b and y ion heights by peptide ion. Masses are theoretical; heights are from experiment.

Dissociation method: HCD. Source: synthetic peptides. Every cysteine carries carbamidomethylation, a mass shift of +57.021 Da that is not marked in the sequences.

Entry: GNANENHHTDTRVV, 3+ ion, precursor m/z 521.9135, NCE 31
172.072	61	b2
217.155	1	y2
243.109	13	b3
345.693	1	y6++
357.152	1	b4
373.256	2	y3
414.222	14	y7++
437.681	1	b8++
474.303	71	y4
482.752	22	y8++
539.773	25	y9++
589.330	14	y5
604.294	30	y10++
661.316	80	y11++
690.378	35	y6
696.834	100	y12++
827.437	32	y7
964.496	4	y8
1078.539	1	y9

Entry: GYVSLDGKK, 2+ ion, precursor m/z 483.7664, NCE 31
147.113	16	y1
221.092	53	b2
275.208	4	y2
320.160	12	b3
324.190	2	y6++
332.229	16	y3
373.724	25	y7++
407.193	4	b4
447.256	11	y4
455.256	6	y8++
560.340	15	y5
647.372	100	y6
746.441	63	y7

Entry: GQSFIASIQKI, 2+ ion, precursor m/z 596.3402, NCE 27
132.102	5	y1
186.087	65	b2
260.197	34	y2
273.119	23	b3
388.255	16	y3
420.188	7	b4
501.340	8	y4
533.272	5	b5
588.372	33	y5
659.409	66	y6
772.493	50	y7
919.561	36	y8
1006.593	100	y9

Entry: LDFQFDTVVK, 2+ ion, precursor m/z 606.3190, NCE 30
147.113	52	y1
229.118	71	b2
246.181	20	y2
446.297	22	y4
492.263	16	y8++
549.777	30	y9++
561.324	32	y5
651.314	11	b5
708.393	100	y6
836.451	42	y7
983.520	50	y8
1098.547	46	y9

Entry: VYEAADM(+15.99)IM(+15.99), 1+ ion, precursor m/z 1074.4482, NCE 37
166.053	91	y1
263.139	100	b2
279.137	96	y2
392.182	63	b3
426.173	11	y3
463.219	22	b4
649.283	14	b6